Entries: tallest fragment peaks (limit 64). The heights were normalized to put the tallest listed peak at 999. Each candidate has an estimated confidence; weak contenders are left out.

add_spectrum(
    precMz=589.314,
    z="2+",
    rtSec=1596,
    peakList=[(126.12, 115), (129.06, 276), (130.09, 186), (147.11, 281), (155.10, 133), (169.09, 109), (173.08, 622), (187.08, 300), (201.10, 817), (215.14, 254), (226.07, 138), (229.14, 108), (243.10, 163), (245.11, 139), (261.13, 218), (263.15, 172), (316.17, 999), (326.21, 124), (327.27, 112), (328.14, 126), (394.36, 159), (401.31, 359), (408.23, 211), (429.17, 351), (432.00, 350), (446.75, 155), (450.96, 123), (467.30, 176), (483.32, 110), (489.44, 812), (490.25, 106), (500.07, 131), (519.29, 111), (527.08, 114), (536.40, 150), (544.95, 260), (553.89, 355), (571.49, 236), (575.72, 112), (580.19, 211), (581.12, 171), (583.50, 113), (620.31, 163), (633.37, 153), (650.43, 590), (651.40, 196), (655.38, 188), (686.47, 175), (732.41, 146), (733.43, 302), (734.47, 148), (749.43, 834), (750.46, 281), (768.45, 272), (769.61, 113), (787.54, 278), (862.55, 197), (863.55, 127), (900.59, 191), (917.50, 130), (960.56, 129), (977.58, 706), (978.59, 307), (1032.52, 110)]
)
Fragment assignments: 147.11 = y1 +K, 261.13 = y2 +N, 408.23 = y3 +F, 536.40 = y4 +K, 650.43 = y5 +N, 749.43 = y6 +V, 862.55 = y7 +I, 432.00 = y7^2, 977.58 = y8 +D, 489.44 = y8^2, 553.89 = y9^2 +E, 201.10 = b2 +AE, 316.17 = b3 +D, 429.17 = b4 +I, 917.50 = b8, 129.06 = y1-H2O, 243.10 = y2-H2O, 519.29 = y4-NH3, 633.37 = y5-NH3, 732.41 = y6-NH3, 960.56 = y8-NH3, 173.08 = a2, 580.19 = precursor-H2O^2, 651.40 = y5 M+1, 750.46 = y6 M+1, 863.55 = y7 M+1, 978.59 = y8 M+1
Match: AEDIVNKFNK, near certain, 99%
Modified residues: none; Theoretical neutral mass: 1176.6139 Da; Intensity explained: 61%; Bonds covered: 9 of 9; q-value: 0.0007; Species: Ruminiclostridium cellulolyticum; Peptide ends: one end was not made by the enzyme

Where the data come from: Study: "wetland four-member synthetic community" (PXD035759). Experimental condition: organism: Ruminiclostridium cellulolyticum + Desulfovibrio vulgaris + Methanospirillum hungatei + Methanosaeta concilii; strain: H10 + Hildenborough + JF-1 + GP6; material: cells (quad-culture cell pellet); medium: modified VM medium with 10 g/L cellulose. The protease here was trypsin. Acquisition: HCD on LTQ Orbitrap Elite. Expect fragment mass errors of up to 0.5 m/z.